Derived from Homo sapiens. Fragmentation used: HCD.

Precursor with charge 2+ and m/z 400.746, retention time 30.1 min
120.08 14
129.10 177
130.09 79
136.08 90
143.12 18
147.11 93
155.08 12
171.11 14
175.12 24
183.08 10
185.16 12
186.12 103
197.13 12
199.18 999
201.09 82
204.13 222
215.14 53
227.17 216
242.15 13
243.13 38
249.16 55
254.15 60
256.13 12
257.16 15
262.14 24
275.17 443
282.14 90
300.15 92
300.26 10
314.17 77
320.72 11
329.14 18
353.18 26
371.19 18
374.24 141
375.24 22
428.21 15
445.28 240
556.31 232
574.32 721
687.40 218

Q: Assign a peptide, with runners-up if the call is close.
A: {"LLEAVAGK": "99%"}

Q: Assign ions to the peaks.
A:
y1-H2O	129.10
y1-NH3	130.09
AV-CO internal	143.12
y1	147.11
AV internal	171.11
EA-H2O internal	183.08
y2-H2O	186.12
a2	199.18
EA internal	201.09
y2	204.13
LE-CO internal	215.14
b2	227.17
AVA internal	242.15
LE internal	243.13
y3-H2O	257.16
y3	275.17
EAV-H2O internal	282.14
EAV internal	300.15
LEA internal	314.17
EAVA internal	371.19
y4	374.24
y5	445.28
y6-H2O	556.31
y6	574.32
y7	687.40

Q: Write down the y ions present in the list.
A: y1, y2, y3, y4, y5, y6 and y7.